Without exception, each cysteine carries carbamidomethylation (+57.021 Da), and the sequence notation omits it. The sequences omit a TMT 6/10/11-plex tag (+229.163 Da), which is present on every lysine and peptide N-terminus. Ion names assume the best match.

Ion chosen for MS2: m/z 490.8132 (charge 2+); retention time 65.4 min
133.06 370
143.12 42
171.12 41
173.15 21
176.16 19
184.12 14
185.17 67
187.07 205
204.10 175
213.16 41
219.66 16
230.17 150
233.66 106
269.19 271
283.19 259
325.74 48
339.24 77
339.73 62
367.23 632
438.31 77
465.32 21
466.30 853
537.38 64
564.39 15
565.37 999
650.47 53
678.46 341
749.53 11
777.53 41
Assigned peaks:
133.06	y1 +N
204.10	y2 +A
367.23	b1 +H
466.30	b2 +V
565.37	b3 +V
678.46	b4 +I
339.73	b4++
777.53	b5 +V
187.07	y2-NH3
339.24	a1
438.31	a2
537.38	a3
650.47	a4
749.53	a5
143.12	int(VA-CO)
171.12	int(VA)
185.17	int(VI-CO)
213.16	int(VI)
230.17	whole tag
Candidates: {"HVVIVAN": "99%"}
Mods: only the fixed ones | Mass error: +10.3 ppm | Matched intensity: 84% | Cleavages seen: 6 of 6 | Neutral mass: 979.612 Da | Cleavage: one end was not made by the enzyme

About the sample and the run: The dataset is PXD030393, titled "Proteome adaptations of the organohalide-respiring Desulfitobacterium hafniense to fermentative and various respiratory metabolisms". Species: Desulfitobacterium hafniense DCB-2. Conditions of this sample: strain: DCB-2; material: cells; extract: OFF-Gel peptide fraction; fraction: 09. The digesting enzyme was trypsin. Mass spectrometer Orbitrap Fusion Lumos, fragmentation HCD.